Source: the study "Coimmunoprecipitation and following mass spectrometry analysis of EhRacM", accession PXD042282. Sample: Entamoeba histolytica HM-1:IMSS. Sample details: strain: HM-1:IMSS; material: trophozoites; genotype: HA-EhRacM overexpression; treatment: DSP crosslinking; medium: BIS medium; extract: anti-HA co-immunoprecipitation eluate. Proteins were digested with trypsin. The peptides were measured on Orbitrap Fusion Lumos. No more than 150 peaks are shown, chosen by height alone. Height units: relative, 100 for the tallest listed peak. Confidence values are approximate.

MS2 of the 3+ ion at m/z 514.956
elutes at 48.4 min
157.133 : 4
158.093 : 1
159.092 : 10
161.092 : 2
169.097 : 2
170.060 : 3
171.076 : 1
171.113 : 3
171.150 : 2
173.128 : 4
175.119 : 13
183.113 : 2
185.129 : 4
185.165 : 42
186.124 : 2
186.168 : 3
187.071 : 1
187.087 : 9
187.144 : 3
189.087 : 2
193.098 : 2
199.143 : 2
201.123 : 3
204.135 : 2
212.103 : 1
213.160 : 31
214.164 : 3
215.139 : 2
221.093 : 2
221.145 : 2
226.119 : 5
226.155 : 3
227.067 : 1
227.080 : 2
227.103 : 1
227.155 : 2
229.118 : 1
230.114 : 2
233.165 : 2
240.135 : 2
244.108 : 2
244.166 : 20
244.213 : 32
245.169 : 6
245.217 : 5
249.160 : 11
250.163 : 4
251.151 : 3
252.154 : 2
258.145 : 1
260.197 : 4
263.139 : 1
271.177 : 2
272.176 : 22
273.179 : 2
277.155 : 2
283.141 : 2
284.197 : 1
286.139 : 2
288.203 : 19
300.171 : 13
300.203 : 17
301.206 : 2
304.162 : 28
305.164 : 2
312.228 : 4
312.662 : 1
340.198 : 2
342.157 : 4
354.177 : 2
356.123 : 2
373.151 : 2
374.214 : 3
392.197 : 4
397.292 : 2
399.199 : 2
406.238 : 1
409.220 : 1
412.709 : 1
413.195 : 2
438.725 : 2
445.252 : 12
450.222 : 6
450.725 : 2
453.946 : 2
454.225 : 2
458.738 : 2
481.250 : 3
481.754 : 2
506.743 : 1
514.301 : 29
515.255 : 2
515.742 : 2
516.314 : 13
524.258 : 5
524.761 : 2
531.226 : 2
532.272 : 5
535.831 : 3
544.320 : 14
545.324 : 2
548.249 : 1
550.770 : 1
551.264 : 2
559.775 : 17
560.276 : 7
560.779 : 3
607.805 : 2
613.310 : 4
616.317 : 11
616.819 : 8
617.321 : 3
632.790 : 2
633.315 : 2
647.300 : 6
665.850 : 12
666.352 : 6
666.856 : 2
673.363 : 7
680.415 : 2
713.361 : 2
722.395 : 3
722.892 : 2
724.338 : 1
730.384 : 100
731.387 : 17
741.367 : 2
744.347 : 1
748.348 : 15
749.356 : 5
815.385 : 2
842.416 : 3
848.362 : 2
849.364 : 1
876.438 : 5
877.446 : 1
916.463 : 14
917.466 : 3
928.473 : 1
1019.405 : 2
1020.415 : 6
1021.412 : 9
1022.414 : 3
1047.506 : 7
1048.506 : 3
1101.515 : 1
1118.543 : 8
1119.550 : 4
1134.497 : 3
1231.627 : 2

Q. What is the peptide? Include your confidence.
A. VLVLAGNKTDLDER (almost certain, 99%)

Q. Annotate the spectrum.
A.
- 158.093: y1-NH3
- 175.119: y1
- 185.165: a2
- 186.168: a2 isotope
- 213.160: b2
- 214.164: b2 isotope
- 284.197: internal VLA
- 304.162: y2
- 305.164: y2 isotope
- 312.228: b3
- 438.725: y7++
- 524.258: y9++
- 524.761: y9++ isotope
- 532.272: y4
- 550.770: y10-H2O++
- 551.264: y10-NH3++
- 559.775: y10++
- 560.276: y10++ isotope
- 560.779: y10++ 2nd isotope
- 607.805: y11-NH3++
- 616.317: y11++
- 616.819: y11++ isotope
- 617.321: y11++ 2nd isotope
- 647.300: y5
- 665.850: y12++
- 666.352: y12++ isotope
- 666.856: y12++ 2nd isotope
- 722.395: y13++
- 722.892: y13++ isotope
- 748.348: y6
- 749.356: y6 isotope
- 876.438: y7
- 877.446: y7 isotope
- 1047.506: y9
- 1048.506: y9 isotope
- 1101.515: y10-NH3
- 1118.543: y10
- 1119.550: y10 isotope
- 1231.627: y11
Likely interfering peptide: LWGEVAQAR, charge 2, m/z 515.28; its peaks: b2 300.171, y3 374.214, y4 445.252, y5 544.320, y6 673.363, y7 730.384, y8 916.463